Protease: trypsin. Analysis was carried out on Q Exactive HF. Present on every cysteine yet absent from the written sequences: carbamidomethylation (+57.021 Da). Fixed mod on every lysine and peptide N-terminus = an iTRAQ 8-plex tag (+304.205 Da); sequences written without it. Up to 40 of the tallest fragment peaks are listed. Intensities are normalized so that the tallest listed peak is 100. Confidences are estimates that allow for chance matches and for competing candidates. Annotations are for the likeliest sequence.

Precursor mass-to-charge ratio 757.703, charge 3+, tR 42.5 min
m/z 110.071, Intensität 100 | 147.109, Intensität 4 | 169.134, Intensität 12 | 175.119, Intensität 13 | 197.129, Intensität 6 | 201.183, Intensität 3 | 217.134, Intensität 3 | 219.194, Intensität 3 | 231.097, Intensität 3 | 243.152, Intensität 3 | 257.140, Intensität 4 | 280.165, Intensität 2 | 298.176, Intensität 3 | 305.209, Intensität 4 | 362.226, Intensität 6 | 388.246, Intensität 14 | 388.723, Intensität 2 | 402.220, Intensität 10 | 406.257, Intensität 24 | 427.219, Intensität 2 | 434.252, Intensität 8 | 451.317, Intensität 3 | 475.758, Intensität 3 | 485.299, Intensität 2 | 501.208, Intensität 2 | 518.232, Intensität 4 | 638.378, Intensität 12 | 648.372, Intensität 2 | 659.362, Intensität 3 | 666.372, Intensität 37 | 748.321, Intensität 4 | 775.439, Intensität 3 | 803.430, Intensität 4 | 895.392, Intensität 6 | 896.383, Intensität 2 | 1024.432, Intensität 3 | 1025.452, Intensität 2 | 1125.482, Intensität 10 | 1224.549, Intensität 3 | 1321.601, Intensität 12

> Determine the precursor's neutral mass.
It comes to 2270.087 Da, via (m/z − 1.00728) × 3.

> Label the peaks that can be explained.
175.12 y(1)+ +R, 518.23 y(4)+ +NND, 748.32 y(6)+ +TE, 895.39 y(7)+ +F, 1024.43 y(8)+ +E, 1125.48 y(9)+ +T, 1224.55 y(10)+ +V, 1321.60 y(11)+ +P, 406.26 b(1)+ +T, 666.37 b(3)+ +PY, 803.43 b(4)+ +H, 402.22 b(4)++, 475.76 b(5)++ +F, 501.21 y(4)-NH3+, 485.30 b(2)-H2O+, 648.37 b(3)-H2O+, 638.38 a(3)+, 775.44 a(4)+, 169.13 internal PV-CO, 197.13 internal PV, 231.10 internal TE, 280.17 internal PVT-H2O, 298.18 internal PVT, 427.22 internal PVTE, 110.07 immonium H

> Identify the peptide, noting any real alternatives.
TPYHFPVTEFTENNDR (high)

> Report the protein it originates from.
Clusterin (LOC102182127, A0A452E2Y0), residues 259 to 274 (other genes whose proteins hold it: 1).